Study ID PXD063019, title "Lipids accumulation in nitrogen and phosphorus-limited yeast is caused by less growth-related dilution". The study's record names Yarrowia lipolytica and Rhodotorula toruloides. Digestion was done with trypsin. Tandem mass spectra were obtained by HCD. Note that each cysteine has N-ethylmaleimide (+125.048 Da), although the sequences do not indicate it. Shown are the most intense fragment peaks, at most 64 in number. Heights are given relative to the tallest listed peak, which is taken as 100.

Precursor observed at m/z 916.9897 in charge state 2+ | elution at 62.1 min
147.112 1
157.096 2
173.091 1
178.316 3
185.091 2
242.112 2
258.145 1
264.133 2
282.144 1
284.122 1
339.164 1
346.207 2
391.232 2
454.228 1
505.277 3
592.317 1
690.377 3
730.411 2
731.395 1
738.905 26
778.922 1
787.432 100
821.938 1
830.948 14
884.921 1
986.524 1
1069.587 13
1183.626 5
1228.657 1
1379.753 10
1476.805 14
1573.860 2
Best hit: TASPPPVNPELAALEAQK
Estimated confidence: 99%
Mods: none
Molecular formula: C81H133N21O27
Theoretical neutral mass: 1831.9680 Da
Share of listed intensity explained: 96%
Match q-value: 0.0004
Peak annotations: y15²⁺ at 787.432 | y14²⁺ at 738.905 | y14 at 1476.805 | y16²⁺ at 830.948 | y10 at 1069.587 | y13 at 1379.753 | y11 at 1183.626 | y13²⁺ at 690.377 | internal PPPVN at 505.277 | y15 at 1573.860 | y3 at 346.207 | b3-H2O at 242.112 | internal PPPV at 391.232 | internal SP-CO at 157.096 | internal SPP-H2O at 264.133 | internal SP at 185.091 | y7 at 730.411 | b4-H2O at 339.164 | y2-NH3 at 258.145 | y16-H2O²⁺ at 821.938 | b5 at 454.228 | y15-NH3²⁺ at 778.922 | y1 at 147.112 | y11²⁺ at 592.317 | internal SPP at 282.144 | b2 at 173.091